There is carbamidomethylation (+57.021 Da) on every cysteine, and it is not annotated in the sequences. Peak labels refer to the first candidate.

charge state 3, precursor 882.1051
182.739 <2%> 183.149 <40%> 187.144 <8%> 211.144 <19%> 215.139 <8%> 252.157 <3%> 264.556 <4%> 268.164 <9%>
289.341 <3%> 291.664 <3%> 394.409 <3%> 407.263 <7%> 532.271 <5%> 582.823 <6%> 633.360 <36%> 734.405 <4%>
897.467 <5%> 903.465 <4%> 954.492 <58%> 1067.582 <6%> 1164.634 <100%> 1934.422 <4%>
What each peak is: 407.263 y3; 633.360 y5; 734.405 y6; 897.467 y7; 954.492 y8; 1067.582 y9; 1164.634 y10; 582.823 y10^2; 215.139 b2; 187.144 a2; 183.149 int. IP-CO; 211.144 int. IP; 268.164 int. PIG
Top hit: TLELCATYGDGWIPIGYTPELFK
Confidence: high, 90%
Modified residues: only the fixed ones
Calculated mass: 2643.2931 Da
Matched intensity: 91%
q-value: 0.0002
Protein match: Luciferase-like monooxygenase family protein (NVIE_015060, A0A060HKE5)
Species: Nitrososphaera viennensis
Residues whose order the peaks leave open: T1-L2, E3-I13, P19-E20, L21-K23

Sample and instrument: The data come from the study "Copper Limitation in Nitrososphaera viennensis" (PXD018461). The sample was sourced from Nitrososphaera viennensis EN76. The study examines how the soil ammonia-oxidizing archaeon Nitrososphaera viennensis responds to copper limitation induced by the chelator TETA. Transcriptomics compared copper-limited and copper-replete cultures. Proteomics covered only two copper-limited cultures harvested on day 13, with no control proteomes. Experimental condition: strain: EN76; material: cells; treatment: copper limitation (TETA chelator); time: 13 days; extract: TRIzol protein extract. The sample was digested using trypsin. Which instrument? Q Exactive Plus. Fragment peaks have been charge-reduced to 1+ wherever their charge could be determined.